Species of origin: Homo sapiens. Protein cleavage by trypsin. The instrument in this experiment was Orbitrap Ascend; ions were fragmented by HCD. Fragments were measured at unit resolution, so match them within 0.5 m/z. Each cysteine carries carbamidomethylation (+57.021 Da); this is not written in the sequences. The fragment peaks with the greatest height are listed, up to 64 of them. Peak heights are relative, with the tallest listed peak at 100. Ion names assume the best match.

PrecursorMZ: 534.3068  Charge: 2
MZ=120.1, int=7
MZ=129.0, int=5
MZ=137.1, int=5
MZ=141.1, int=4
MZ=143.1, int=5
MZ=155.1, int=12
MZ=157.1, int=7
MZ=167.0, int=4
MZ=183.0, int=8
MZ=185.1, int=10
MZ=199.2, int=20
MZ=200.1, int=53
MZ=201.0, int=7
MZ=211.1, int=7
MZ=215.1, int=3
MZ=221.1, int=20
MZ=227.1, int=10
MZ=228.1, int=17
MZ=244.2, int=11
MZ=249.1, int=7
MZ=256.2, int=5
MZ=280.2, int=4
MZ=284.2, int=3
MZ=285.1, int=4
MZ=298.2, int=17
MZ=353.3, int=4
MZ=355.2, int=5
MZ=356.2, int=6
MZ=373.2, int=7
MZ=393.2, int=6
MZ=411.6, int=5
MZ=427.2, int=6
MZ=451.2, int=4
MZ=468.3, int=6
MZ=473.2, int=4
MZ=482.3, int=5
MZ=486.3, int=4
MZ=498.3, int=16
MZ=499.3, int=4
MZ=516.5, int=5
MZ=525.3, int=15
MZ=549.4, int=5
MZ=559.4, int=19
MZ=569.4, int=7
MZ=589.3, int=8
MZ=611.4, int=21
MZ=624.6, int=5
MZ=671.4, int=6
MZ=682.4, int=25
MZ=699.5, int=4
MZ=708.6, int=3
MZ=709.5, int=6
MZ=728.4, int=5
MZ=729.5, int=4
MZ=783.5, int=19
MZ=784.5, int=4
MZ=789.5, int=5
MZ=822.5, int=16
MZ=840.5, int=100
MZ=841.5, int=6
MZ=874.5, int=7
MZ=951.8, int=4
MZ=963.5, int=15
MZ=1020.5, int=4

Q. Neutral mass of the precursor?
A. 1066.599 Da, found by subtracting 1.00728 from the m/z and multiplying the difference by 2.

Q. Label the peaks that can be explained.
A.
185.1 y1 +R[+10.0083]
298.2 y2 +L
427.2 y3 +E
498.3 y4 +A
611.4 y5 +L
682.4 y6 +A
783.5 y7 +T
840.5 y8 +G
228.1 b2 +NL
285.1 b3 +G
280.2 y2-H2O
822.5 y8-H2O
211.1 b2-NH3
200.1 a2
525.3 prec-H2O(2+)
499.3 y4+i
784.5 y7+i
841.5 y8+i

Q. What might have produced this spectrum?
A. NLGTALAELR[+10.0083], 0.99

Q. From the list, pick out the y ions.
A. y1, y2, y3, y4, y5, y6, y7 and y8.